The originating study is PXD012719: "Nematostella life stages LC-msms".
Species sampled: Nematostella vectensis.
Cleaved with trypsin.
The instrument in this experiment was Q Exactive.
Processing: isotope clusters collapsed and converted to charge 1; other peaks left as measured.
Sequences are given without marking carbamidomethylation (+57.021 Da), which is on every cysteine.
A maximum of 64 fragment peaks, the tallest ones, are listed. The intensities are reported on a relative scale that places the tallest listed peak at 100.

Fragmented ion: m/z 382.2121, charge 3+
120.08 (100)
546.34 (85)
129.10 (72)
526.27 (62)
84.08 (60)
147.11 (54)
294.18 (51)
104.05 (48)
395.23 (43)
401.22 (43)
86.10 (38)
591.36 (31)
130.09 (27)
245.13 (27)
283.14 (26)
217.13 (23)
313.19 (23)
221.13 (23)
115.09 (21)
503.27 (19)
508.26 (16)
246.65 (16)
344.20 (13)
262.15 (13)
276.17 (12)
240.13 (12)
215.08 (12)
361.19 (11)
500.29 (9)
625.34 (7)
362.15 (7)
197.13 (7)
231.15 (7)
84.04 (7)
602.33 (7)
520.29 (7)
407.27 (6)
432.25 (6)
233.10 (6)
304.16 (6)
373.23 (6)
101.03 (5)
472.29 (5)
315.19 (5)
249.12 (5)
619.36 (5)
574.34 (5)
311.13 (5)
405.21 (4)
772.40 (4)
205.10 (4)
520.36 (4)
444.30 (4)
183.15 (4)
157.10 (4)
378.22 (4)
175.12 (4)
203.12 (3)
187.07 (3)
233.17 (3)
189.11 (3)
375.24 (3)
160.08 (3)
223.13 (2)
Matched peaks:
| m/z | ion |
|---|---|
| 147.11 | y1 |
| 294.18 | y2 |
| 395.23 | y3 |
| 526.27 | y4 |
| 625.34 | y5 |
| 772.40 | y6 |
| 276.17 | b2 |
| 373.23 | b3 |
| 520.29 | b4 |
| 619.36 | b5 |
| 129.10 | y1-H2O |
| 130.09 | y1-NH3 |
| 189.11 | y3-H2O²⁺ |
| 508.26 | y4-H2O |
| 304.16 | y5-H2O²⁺ |
| 503.27 | b4-NH3 |
| 602.33 | b5-NH3 |
| 591.36 | a5 |
| 205.10 | MT-CO internal |
| 215.08 | MT-H2O internal |
| 217.13 | PF-CO internal |
| 221.13 | TF-CO internal |
| 233.10 | MT internal |
| 245.13 | PF internal |
| 249.12 | TF internal |
| 344.20 | PFV internal |
| 472.29 | KPFV internal |
| 84.08 | immonium K-NH3 |
| 104.05 | immonium M |
| 120.08 | immonium F |
Candidates, best first:
- FKPFVMTFK [0.99]
Precursor mass error: -0.5 ppm; Share of listed intensity explained: 65%; Backbone bonds with an ion: 7 of 8; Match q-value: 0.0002; Protein's organism: Nematostella vectensis; Measured neutral mass: 1143.614 Da